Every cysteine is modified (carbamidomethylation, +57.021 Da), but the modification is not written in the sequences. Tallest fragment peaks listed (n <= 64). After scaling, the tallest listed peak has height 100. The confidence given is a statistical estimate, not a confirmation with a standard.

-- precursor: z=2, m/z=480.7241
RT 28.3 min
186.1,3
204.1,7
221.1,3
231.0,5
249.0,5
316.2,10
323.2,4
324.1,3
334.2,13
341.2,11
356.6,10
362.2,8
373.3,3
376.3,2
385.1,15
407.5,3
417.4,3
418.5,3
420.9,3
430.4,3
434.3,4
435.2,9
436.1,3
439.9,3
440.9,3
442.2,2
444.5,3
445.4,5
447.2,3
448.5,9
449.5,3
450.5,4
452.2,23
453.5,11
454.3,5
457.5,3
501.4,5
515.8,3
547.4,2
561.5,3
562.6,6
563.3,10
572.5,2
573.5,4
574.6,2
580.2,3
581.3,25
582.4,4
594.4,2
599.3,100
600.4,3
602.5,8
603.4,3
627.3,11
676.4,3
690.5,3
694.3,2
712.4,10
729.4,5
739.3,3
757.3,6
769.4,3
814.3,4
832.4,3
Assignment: [+27.9949]-YGIEEHGK [good]
PTMs: formylation on the N-terminus | Chemical formula: C42H61N11O15 | Calculated monoisotopic mass: 959.4349 Da | Precursor error: -1.3 ppm | Cleavages seen: 6 of 7 | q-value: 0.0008 | Precursor neutral mass: 959.434 Da | Order not fixed by the main ion series: none
Peaks accounted for: 186.1 is y2-H2O | 204.1 is y2 | 221.1 is a2 | 231.0 is b2-H2O | 249.0 is b2 | 323.2 is y3-H2O | 334.2 is a3 | 341.2 is y3 | 356.6 is y6²⁺ | 362.2 is b3 | 385.1 is y7²⁺ | 452.2 is y4-H2O | 581.3 is y5-H2O | 599.3 is y5 | 600.4 is y5 iso1 | 694.3 is y6-H2O | 712.4 is y6 | 739.3 is b6-H2O | 757.3 is b6 | 769.4 is y7 | 814.3 is b7

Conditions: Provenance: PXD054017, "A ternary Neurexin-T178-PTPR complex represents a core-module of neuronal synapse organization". The study's record names Mus musculus and Rattus norvegicus. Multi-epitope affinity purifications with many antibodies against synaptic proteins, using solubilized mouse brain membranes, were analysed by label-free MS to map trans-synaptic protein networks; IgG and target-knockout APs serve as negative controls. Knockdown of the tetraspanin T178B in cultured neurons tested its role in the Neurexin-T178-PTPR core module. Conditions of this sample: material: brain membrane fraction; treatment: affinity purification with anti-GBRG2; method: Orbitrap Elite, CID top10. The proteins underwent trypsin digestion. Fragmentation was done with CID. Low-resolution MS/MS; allow 0.5 m/z on fragment masses.